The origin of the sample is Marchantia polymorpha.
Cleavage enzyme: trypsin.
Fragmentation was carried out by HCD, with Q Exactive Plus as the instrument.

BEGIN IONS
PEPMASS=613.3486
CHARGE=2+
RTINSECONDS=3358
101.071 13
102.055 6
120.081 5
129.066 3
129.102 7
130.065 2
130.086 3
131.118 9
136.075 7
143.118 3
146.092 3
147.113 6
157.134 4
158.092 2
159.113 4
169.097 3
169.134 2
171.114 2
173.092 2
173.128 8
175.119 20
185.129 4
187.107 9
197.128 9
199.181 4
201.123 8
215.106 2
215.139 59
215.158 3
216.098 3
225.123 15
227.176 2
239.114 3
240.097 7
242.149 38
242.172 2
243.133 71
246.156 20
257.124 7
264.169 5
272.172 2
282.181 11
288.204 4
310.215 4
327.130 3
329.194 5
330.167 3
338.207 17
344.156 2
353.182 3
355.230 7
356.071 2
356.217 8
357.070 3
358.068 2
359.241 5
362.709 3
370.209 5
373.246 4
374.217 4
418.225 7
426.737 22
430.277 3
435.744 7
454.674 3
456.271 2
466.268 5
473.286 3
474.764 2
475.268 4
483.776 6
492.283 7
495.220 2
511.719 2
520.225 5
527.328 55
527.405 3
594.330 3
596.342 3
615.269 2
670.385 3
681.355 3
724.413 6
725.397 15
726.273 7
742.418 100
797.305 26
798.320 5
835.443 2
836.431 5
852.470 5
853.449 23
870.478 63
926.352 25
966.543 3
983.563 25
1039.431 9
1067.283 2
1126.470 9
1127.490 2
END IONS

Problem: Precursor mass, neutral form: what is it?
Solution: By the relation M = (m/z − 1.00728) × 2, M is 1224.683 Da.

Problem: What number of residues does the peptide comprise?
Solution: Length: 11 residues.

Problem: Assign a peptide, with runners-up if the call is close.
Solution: {"ELLQQSPALAR": 0.99}

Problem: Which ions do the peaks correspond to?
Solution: Imm-Q at 101.071 | a1 at 102.055 | int AL-CO at 157.134 | y1-NH3 at 158.092 | int PA at 169.097 | y1 at 175.119 | int AL at 185.129 | int LL-CO at 199.181 | a2 at 215.139 | int QS at 216.098 | b2-H2O at 225.123 | int LL at 227.176 | int LQ at 242.149 | b2 at 243.133 | y2 at 246.156 | int QQ at 257.124 | y5^2 at 264.169 | int PAL at 282.181 | b3-H2O at 338.207 | int QQS at 344.156 | int LLQ at 355.230 | b3 at 356.217 | y3 at 359.241 | y7-H2O^2 at 362.709 | int LQQ at 370.209 | y8-H2O^2 at 426.737 | y4 at 430.277 | y8^2 at 435.744 | b4-H2O at 466.268 | y9-NH3^2 at 483.776 | y9^2 at 492.283 | y5 at 527.328 | b6-H2O at 681.355 | y7-H2O at 724.413 | y7-NH3 at 725.397 | y7 at 742.418 | y8-H2O at 852.470 | y8-NH3 at 853.449 | y8 at 870.478 | y9-NH3 at 966.543 | y9 at 983.563